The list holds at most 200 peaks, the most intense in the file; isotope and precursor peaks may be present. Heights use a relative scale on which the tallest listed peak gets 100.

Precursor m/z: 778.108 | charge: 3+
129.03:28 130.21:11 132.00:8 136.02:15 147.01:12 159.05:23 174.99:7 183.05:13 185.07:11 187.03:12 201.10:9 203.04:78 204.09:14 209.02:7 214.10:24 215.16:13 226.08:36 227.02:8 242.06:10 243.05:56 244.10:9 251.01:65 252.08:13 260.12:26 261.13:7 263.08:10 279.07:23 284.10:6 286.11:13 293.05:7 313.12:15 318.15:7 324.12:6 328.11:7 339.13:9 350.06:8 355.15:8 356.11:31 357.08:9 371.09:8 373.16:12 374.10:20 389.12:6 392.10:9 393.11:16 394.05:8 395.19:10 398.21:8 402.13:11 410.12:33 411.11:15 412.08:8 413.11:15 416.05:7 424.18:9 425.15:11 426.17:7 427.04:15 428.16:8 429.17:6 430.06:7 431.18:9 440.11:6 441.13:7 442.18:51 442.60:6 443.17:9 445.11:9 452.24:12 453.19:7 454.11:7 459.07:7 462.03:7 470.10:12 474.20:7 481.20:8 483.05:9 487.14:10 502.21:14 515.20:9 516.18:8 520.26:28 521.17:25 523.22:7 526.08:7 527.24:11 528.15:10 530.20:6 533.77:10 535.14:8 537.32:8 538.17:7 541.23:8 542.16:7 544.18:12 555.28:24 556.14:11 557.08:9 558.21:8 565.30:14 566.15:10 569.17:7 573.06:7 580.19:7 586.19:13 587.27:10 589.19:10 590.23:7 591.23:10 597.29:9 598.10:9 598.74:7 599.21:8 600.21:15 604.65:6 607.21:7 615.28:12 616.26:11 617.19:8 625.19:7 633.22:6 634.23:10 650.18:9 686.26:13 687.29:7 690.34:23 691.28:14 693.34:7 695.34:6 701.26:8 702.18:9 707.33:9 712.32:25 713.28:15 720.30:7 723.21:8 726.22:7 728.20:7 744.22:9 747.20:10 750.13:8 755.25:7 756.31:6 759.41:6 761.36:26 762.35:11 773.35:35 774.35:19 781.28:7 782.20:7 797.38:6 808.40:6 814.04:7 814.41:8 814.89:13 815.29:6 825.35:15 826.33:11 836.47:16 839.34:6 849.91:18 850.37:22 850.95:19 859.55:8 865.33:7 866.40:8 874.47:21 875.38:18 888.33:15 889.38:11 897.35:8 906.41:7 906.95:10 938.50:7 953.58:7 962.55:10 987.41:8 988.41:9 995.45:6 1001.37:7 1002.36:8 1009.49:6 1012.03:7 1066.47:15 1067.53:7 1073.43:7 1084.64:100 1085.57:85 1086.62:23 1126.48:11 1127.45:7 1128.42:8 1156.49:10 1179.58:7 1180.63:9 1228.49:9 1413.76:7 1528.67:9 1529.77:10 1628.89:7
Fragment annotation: 129.03: y1-H2O; 147.01: y1; 251.01: a2; 260.12: y2; 279.07: b2; 355.15: y3-H2O; 373.16: y3; 393.11: b3; 520.26: y4; 634.23: b5; 690.34: y6; 707.33: y13++; 761.36: y7; 762.35: y7 isotope; 814.89: y15++; 849.91: y16++; 874.47: y8; 906.95: b17++ or y17++; 988.41: b9-H2O; 1084.64: y10; 1085.57: y10 isotope; 1413.76: y13
Sequence: FMNQIAVDSNKPILAGIFLLK (high)
Mods: none; Calculated monoisotopic mass: 2331.3025 Da; Explained intensity: 22%; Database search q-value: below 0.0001; Protein's organism: Trichodesmium erythraeum; Residues whose order the peaks leave open: F1-M2, Q4-I5, V7-D8, S9-K11, P12-I13, G16-I17

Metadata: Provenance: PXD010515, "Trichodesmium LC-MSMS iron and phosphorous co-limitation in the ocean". Derived from Trichodesmium erythraeum IMS101. Cleavage enzyme: trypsin. Which instrument? Orbitrap Fusion. Low-resolution MS/MS; allow 0.5 m/z on fragment masses.